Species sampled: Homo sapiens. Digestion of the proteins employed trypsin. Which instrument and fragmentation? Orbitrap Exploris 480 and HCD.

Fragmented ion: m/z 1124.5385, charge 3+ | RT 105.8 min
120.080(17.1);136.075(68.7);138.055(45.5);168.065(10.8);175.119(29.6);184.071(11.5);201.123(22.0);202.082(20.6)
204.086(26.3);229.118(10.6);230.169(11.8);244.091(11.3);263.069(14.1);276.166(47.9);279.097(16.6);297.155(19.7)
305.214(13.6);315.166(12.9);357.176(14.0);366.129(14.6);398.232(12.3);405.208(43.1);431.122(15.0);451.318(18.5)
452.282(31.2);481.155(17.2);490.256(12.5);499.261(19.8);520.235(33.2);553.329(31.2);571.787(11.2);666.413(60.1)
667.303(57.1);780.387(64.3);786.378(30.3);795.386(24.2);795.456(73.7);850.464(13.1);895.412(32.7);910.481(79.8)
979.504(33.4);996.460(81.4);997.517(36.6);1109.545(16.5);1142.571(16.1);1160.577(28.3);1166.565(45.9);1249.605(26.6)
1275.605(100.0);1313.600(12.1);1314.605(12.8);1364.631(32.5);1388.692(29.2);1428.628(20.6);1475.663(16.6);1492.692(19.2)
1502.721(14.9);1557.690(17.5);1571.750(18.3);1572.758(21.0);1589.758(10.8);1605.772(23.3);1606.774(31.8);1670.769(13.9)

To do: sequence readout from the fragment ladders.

The precursor at m/z 1124.5385, charge 3+, has a neutral mass of 3370.594 Da.

Reading from the C-terminal end, the y series starts at water plus a proton (19.018):
y1 175.119: +156.101 = R
y2 276.166: +101.047 = T
y3 405.208: +129.042 = E
y4 520.235: +115.027 = D
y5 667.303: +147.068 = F
y6 780.387: +113.084 = L/I
y7 895.412: +115.025 = D
y8 996.460: +101.048 = T
y9 1109.545: +113.085 = L/I
y10 1166.565: +57.020 = G
y11 1313.600: +147.035 = M(+15.99)
y12 1428.628: +115.028 = D
From the last y ion up to MH+: 1942.97 = unidentified residues

Start at 1.007 (a proton) and follow the b series from the N-terminus:
b1 452.282: +451.275 = F with the terminal +304.21
b2 553.329: +101.047 = T
b3 666.413: +113.084 = L/I
b4 795.456: +129.043 = E
b5 910.481: +115.025 = D
b6 997.517: +87.036 = S
b7 1160.577: +163.060 = Y
b8 1275.605: +115.028 = D
b9 1388.692: +113.087 = L/I
b10 1502.721: +114.029 = N
b11 1589.758: +87.037 = S

Between the cleavages of b 1589.758 and y 1428.628, by the precursor mass: 354.22 = unidentified residues

The steps fix (tmtpro)-FTLEDSYDLNS<354.22>DM(ox)GLTDLFDETR, where a mass stands for residues that they leave open. L is written for L/I.

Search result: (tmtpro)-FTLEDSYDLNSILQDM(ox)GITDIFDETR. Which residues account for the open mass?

354.22 Da is ILQ, whose residues add up to 354.227.
Its calculated mass is 3370.609 Da, and the precursor gives 3370.594.

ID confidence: 99%
Peaks accounted for:
1275.605  b8
996.460  y8
910.481  b5
795.456  b4
136.075  imm Y
780.387  y6
666.413  b3
667.303  y5
276.166  y2
1166.565  y10
405.208  y3
997.517  b6
979.504  b6-H2O
520.235  y4
895.412  y7
1364.631  y12-CH4SO
1606.774  y14-CH4SO M+1
553.329  b2
452.282  b1
175.119  y1
1388.692  b9
1160.577  b7
1249.605  y11-CH4SO
1605.772  y14-CH4SO
201.123  int SI
1572.758  b11-H2O M+1
202.082  int NS
1428.628  y12
297.155  int LNS-H2O
1492.692  y13-CH4SO
1571.750  b11-H2O
481.155  int DSYD
120.080  imm F
279.097  int YD
1109.545  y9
1142.571  b7-H2O
1502.721  b10
366.129  int DSY
263.069  int DM(ox)
357.176  int LQD
305.214  cleaved tag
315.166  int LNS
1314.605  y11 M+1
1313.600  y11
184.071  int NS-H2O
244.091  int QD
1589.758  b11
229.118  int DL